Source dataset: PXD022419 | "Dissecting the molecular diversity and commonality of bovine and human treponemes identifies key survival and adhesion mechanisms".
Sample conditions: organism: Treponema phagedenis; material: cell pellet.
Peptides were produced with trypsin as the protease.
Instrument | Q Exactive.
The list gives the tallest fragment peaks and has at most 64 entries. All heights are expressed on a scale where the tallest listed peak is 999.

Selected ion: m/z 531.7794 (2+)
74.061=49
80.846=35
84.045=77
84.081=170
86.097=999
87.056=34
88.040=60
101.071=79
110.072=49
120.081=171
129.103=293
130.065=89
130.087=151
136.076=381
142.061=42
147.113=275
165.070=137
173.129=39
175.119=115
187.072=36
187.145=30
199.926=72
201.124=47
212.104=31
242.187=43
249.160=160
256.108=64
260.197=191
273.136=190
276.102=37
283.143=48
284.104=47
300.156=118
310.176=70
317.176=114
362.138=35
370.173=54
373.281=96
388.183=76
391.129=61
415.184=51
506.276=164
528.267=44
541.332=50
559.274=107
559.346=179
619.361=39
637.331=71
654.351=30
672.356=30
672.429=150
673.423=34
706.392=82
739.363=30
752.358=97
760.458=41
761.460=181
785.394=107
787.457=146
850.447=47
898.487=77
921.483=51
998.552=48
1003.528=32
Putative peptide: M[Oxidation]QDIGELLK
Probability correct: 99%
Not ruled out: none close
Share of listed intensity explained: 50%; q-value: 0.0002; Observed mass: 1061.544 Da; Order not shown by the fragments: M1-Q2, G5-E6
Marked peaks: 84.045 imm(E-H2O), 84.081 imm(K-NH3), 86.097 imm(L/I), 88.040 imm(D), 101.071 imm(Q), 129.103 y1-H2O, 130.087 y1-NH3, 147.113 y1, 212.104 b2-CH4SO, 242.187 y2-H2O, 260.197 y2, 276.102 b2, 300.156 internal-IGE, 373.281 y3, 391.129 b3, 415.184 internal-DIGE, 541.332 y5-H2O, 559.346 y5, 672.429 y6, 739.363 b7-CH4SO, 787.457 y7, 898.487 y8-NH3
Likely interfering peptide: KTDDVIAGSSLSMIR/3 at m/z 531.62, with 175.119 y1, 506.276 y4, 559.274 b5, 619.361 y5, 672.356 b6, 706.392 y6, 850.447 y8, 921.483 y9